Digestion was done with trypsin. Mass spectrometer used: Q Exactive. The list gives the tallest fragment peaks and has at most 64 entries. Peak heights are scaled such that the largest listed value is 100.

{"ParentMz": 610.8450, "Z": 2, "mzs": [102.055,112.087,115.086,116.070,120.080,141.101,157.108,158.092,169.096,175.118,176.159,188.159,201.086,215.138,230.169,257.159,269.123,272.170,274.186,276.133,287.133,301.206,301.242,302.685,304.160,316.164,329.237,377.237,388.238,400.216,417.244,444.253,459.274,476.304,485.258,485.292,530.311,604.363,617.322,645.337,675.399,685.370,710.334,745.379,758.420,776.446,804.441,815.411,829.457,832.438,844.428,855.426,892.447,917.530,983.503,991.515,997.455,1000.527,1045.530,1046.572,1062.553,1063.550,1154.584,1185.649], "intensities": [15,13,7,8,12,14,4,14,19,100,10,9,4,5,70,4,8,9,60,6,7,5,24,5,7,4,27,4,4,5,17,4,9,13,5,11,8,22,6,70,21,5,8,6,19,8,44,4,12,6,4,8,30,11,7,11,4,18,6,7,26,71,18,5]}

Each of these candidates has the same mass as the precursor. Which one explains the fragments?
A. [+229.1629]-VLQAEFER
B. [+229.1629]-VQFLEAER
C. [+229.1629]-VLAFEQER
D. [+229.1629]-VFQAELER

[+229.1629]-VFQAELER, candidate D.

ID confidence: confident, 99%
Explained peaks: 175.118 [y1]; 230.169 [whole tag]; 804.441 [b5]; 892.447 [y7]; 329.237 [b1]; 301.242 [a1]; 604.363 [b3]; 675.399 [b4]; 417.244 [y3]; 102.055 [imm. E]; 158.092 [y1-NH3]; 476.304 [b2]; 112.087 [imm. R-NH3]; 120.080 [imm. F]; 917.530 [b6]; 776.446 [a5]; 1046.572 [b7]; 287.133 [y2-NH3]; 304.160 [y2]; 617.322 [y5]; 745.379 [y6]; 400.216 [y3-NH3]; 157.108 [y1-H2O]